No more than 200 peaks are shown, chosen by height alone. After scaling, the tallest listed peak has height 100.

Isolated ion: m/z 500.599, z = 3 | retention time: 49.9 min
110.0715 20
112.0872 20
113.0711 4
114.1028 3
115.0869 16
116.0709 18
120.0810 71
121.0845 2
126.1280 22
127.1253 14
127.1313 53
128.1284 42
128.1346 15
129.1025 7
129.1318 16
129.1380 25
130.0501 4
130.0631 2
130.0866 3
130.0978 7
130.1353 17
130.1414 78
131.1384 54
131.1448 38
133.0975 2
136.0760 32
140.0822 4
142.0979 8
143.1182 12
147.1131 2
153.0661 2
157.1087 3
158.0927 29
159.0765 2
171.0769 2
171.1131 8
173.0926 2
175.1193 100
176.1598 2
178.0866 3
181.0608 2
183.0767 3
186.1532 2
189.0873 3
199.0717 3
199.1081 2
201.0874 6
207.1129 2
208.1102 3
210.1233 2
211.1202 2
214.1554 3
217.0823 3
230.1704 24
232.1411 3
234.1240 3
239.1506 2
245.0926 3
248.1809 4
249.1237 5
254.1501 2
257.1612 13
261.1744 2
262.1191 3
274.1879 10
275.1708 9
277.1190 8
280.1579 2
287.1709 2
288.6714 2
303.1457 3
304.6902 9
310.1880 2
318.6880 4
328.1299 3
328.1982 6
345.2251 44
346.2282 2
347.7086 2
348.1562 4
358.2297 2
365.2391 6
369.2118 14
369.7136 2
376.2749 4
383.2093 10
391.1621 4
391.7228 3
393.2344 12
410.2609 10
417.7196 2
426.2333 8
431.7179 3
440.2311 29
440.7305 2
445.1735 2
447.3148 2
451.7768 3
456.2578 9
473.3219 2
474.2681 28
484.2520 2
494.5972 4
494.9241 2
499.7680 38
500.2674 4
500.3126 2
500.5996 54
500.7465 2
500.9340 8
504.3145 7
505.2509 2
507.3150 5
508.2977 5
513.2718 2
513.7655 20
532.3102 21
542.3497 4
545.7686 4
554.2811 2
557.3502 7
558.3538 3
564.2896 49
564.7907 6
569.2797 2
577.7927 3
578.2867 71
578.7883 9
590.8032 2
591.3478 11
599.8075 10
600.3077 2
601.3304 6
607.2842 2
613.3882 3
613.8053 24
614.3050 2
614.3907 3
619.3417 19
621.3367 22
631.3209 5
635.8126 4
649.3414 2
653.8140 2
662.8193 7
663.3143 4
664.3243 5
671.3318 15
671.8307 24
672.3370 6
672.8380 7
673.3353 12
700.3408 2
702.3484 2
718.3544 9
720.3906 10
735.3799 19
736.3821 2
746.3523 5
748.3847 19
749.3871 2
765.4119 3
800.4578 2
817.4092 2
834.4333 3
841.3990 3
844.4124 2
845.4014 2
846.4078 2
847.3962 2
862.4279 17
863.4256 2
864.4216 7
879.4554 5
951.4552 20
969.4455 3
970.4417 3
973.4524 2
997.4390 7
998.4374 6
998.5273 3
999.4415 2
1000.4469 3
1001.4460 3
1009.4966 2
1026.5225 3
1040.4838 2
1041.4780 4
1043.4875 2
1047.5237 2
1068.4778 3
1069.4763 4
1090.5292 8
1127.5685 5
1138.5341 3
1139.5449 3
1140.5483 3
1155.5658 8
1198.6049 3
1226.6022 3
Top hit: (+229.16)-YRSENFEAVR
Reliability: high
Monoisotopic mass: 1498.7731 Da
Intensity explained: 70%
Bond coverage: 9 of 9
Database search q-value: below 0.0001
Protein match: carboxylesterase (clt, Q9W2F4)
Taxon: Drosophila melanogaster
Order not fixed by the main ion series: none
Peak assignments: 112.0872 is imm. R-NH3; 120.0810 is imm. F; 121.0845 is imm. F isotope; 126.1280 is reporter ion; 127.1253 is reporter ion; 127.1313 is reporter ion; 128.1284 is reporter ion; 128.1346 is reporter ion; 129.1318 is reporter ion; 129.1380 is reporter ion; 130.1353 is reporter ion; 130.1414 is reporter ion; 131.1384 is reporter ion; 131.1448 is reporter ion; 136.0760 is imm. Y; 143.1182 is internal-AV-CO; 157.1087 is y1-H2O; 158.0927 is y1-NH3; 171.1131 is internal-AV; 173.0926 is internal-EA-CO; 175.1193 is y1; 183.0767 is internal-EA-H2O; 189.0873 is internal-SE-CO; 199.0717 is internal-SE-H2O; 201.0874 is internal-EA; 217.0823 is internal-SE; 230.1704 is cleaved tag; 234.1240 is internal-NF-CO; 249.1237 is internal-FE-CO; 257.1612 is y2-NH3; 262.1191 is internal-NF; 274.1879 is y2; 275.1708 is b2^2+; 277.1190 is internal-FE; 318.6880 is b3^2+; 328.1982 is y3-NH3; 345.2251 is y3; 346.2282 is y3 isotope; 348.1562 is internal-FEA; 365.2391 is a1; 383.2093 is b4^2+; 391.1621 is internal-ENF; 393.2344 is b1; 431.7179 is b5-NH3^2+; 440.2311 is b5^2+; 440.7305 is b5^2+ isotope; 456.2578 is y4-H2O; 474.2681 is y4; 494.5972 is precursor-H2O^3+; 494.9241 is precursor-NH3^3+; 500.5996 is precursor^3+; 500.9340 is precursor^3+ isotope; 505.2509 is b6-NH3^2+; 513.7655 is b6^2+; 532.3102 is b2-NH3; 545.7686 is y9-NH3^2+; 554.2811 is y9^2+; 569.2797 is b7-H2O^2+; 578.2867 is b7^2+; 578.7883 is b7^2+ isotope; 613.8053 is b8^2+; 614.3050 is b8^2+ isotope; 619.3417 is b3-NH3; 621.3367 is y5; 718.3544 is y6-NH3; 735.3799 is y6; 736.3821 is y6 isotope; 748.3847 is b4-NH3; 749.3871 is b4-NH3 isotope; 765.4119 is b4; 846.4078 is y7-H2O; 847.3962 is y7-NH3; 862.4279 is b5-NH3; 863.4256 is b5-NH3 isotope; 864.4216 is y7; 879.4554 is b5; 951.4552 is y8; 998.5273 is a6; 1009.4966 is b6-NH3; 1026.5225 is b6; 1090.5292 is y9-NH3; 1127.5685 is a7; 1138.5341 is b7-NH3; 1139.5449 is b7-NH3 isotope; 1140.5483 is b7-NH3 2nd isotope; 1155.5658 is b7; 1198.6049 is a8; 1226.6022 is b8

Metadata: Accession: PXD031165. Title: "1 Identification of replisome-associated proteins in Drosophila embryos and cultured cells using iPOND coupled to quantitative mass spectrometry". Species of origin: Drosophila melanogaster. Sample details: extract: iPOND streptavidin pull-down of EdU-labelled nascent chromatin; multiplexed conditions: EdU pulse and thymidine chase replicates. Proteolysis was carried out with trypsin. Acquired with HCD fragmentation.